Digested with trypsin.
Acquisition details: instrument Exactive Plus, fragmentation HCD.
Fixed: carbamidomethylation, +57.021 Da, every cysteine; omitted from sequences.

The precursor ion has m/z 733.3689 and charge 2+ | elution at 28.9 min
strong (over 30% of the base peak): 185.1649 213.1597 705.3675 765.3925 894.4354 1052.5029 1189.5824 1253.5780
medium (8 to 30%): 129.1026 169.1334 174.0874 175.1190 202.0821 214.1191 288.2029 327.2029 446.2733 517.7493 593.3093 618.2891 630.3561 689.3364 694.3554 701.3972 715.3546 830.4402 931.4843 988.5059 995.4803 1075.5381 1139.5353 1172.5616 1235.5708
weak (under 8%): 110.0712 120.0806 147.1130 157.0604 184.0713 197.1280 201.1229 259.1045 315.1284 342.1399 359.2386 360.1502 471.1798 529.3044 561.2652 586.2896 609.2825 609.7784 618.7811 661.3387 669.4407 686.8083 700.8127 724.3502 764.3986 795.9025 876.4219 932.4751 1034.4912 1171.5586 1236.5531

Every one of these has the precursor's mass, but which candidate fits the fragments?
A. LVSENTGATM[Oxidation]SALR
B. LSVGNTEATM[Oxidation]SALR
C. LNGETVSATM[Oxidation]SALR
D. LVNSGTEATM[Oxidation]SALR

The answer is D. Matched b and y ions per candidate: 9 for A, 10 for B, 7 for C and 14 for D.

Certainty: very high, 99%
Peak annotations: 175.1190 = y1, 288.2029 = y2, 359.2386 = y3, 446.2733 = y4, 593.3093 = y5, 694.3554 = y6, 765.3925 = y7, 894.4354 = y8, 995.4803 = y9, 1052.5029 = y10, 1139.5353 = y11, 1253.5780 = y12, 213.1597 = b2, 327.2029 = b3, 630.3561 = y6-CH4SO, 701.3972 = y7-CH4SO, 830.4402 = y8-CH4SO, 876.4219 = y8-H2O, 931.4843 = y9-CH4SO, 988.5059 = y10-CH4SO, 1034.4912 = y10-H2O, 517.7493 = y10-H2O++, 1075.5381 = y11-CH4SO, 561.2652 = y11-H2O++, 1189.5824 = y12-CH4SO, 1235.5708 = y12-H2O, 1236.5531 = y12-NH3, 618.2891 = y12-H2O++, 618.7811 = y12-NH3++, 185.1649 = a2, 174.0874 = internal-NS-CO, 184.0713 = internal-NS-H2O, 202.0821 = internal-NS, 214.1191 = internal-VN, 259.1045 = internal-NSG, 360.1502 = internal-NSGT